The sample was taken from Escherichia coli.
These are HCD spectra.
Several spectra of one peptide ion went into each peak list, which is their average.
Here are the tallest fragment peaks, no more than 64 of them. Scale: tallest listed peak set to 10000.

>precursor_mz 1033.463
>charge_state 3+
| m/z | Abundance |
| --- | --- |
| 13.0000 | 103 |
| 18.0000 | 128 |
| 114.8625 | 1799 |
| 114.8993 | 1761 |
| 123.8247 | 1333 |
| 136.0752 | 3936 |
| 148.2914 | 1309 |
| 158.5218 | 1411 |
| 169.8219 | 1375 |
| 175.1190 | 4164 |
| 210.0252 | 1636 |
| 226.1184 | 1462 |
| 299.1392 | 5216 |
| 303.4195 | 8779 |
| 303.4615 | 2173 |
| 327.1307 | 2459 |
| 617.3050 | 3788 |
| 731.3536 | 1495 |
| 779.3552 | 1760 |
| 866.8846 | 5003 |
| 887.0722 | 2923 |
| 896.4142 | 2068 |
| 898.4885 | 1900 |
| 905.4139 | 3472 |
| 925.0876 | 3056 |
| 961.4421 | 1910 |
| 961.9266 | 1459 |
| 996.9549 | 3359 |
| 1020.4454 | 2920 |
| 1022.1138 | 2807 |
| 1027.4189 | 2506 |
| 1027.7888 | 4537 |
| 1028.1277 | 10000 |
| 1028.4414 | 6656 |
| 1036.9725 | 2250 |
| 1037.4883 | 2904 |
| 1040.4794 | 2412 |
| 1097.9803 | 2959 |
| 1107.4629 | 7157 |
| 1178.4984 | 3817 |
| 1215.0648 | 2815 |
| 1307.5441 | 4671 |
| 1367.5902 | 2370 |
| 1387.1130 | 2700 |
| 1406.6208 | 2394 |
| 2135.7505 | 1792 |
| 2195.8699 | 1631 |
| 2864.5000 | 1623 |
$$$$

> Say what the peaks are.
175.1190 → y1
617.3050 → y5
731.3536 → y6
905.4139 → y8
1020.4454 → y9
1107.4629 → y10
1178.4984 → y11
1307.5441 → y12
1406.6208 → y13
866.8846 → y16++
1036.9725 → y19++
1215.0648 → y22++
327.1307 → b2
896.4142 → b15++
1028.4414 → y19-NH3++
299.1392 → a2
1027.7888 → precursor-NH3+++
226.1184 → int(PQ)
136.0752 → imm Y
1028.1277 → precursor-NH3+++ 13C
1037.4883 → y19++ 13C

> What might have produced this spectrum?
YYNNDAREPKN[Deamidated]PQTVEASDSSNPMVDR (0.85); or YYN[Deamidated]NDAREPKNPQTVEASDSSNPMVDR (0.05); or YYNN[Deamidated]DAREPKNPQTVEASDSSNPMVDR (0.05)
Positional isomers that this scan does not fully resolve.